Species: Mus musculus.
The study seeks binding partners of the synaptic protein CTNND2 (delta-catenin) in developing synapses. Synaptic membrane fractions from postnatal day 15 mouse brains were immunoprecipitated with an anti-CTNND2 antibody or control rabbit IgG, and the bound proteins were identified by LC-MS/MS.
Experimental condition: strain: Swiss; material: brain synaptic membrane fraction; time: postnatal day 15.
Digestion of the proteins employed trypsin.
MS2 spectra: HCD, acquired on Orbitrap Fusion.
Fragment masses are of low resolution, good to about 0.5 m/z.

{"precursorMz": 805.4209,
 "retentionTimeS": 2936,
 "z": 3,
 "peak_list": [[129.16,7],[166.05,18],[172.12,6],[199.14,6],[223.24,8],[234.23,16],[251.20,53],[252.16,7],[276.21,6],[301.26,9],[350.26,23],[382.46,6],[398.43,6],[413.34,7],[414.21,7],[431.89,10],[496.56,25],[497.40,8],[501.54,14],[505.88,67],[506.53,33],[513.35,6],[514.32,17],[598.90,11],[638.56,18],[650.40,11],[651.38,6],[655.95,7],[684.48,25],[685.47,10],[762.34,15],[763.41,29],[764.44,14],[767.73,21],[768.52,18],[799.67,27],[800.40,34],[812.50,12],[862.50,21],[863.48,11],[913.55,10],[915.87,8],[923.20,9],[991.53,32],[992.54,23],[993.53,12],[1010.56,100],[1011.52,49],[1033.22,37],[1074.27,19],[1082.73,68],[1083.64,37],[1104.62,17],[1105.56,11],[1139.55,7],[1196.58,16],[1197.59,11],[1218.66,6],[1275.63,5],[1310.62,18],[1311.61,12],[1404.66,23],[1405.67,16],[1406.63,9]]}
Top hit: IHVGDQIVEINGEPTQGITHTR, 99%
PTMs: none; Chemical formula: C103H168N32O35; Mass error: +2.4 ppm; Share of listed intensity explained: 70%; Cleavages seen: 16 of 21; Protein: Membrane-associated guanylate kinase, WW and PDZ domain-containing protein 3 (Magi3, Q9EQJ9); Residues: 1063-1084; Protein's organism: Mus musculus; Order taken from the database: I1-H2, G4-Q6, G17-I18, T21-R22
Annotated peaks: {"y9": 1010.56, "y20²⁺": 1082.73, "y9²⁺": 505.88, "b2": 251.20, "y9 iso1": 1011.52, "y19²⁺": 1033.22, "b9": 991.53, "b7": 763.41, "prec-H2O³⁺": 799.67, "y6": 684.48, "b9²⁺": 496.56, "b3": 350.26, "b13": 1404.66, "b8": 862.50, "b12²⁺": 638.56, "y12": 1310.62, "b10": 1104.62, "y4": 514.32, "b13 iso1": 1405.67, "y11": 1196.58, "b7 iso1": 764.44, "y7": 812.50, "y12 iso1": 1311.61, "b8 iso1": 863.48, "y11 iso1": 1197.59, "b10 iso1": 1105.56, "y11²⁺": 598.90, "b6": 650.40, "y8": 913.55, "y6 iso1": 685.47, "a2": 223.24, "y10": 1139.55, "y12²⁺": 655.95, "y3": 413.34, "b11": 1218.66, "y2": 276.21, "b7²⁺": 382.46, "b12": 1275.63}